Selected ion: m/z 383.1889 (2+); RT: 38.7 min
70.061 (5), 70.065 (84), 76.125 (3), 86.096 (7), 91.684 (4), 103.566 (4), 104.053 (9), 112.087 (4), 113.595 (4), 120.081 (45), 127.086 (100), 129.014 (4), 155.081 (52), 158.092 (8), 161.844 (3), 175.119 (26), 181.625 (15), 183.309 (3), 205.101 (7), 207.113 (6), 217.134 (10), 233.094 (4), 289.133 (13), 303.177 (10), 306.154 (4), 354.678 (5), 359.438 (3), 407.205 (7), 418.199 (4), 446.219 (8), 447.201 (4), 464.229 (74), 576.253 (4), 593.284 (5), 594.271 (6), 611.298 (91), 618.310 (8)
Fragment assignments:
175.119: y1 +R
407.205: y3 +TM
464.229: y4 +G
611.298: y5 +F
354.678: y6++ +P
155.081: b2 +GP
158.092: y1-NH3
289.133: y2-NH3
446.219: y4-H2O
447.201: y4-NH3
593.284: y5-H2O
594.271: y5-NH3
127.086: a2
205.101: int(TM-CO)
233.094: int(TM)
70.065: imm. P
104.053: imm. M
112.087: imm. R-NH3
120.081: imm. F
Peptide: GPFGTMR
Confidence in the match: 0.99
Could also be: none
Theoretical neutral mass: 764.3639 Da | Precursor mass error: -0.9 ppm | Share of listed intensity explained: 85% | Bond coverage: 5 of 6 | Taxon: Arabidopsis thaliana | Precursor neutral mass: 764.363 Da | Order taken from the database: T5-M6

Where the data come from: This sample is of Arabidopsis thaliana origin. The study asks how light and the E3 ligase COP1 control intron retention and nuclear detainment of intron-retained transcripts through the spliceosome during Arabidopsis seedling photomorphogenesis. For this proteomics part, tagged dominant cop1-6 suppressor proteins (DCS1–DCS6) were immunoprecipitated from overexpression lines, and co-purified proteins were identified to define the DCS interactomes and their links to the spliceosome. The peptides come from proteins digested with trypsin. Acquired on Orbitrap Fusion with HCD.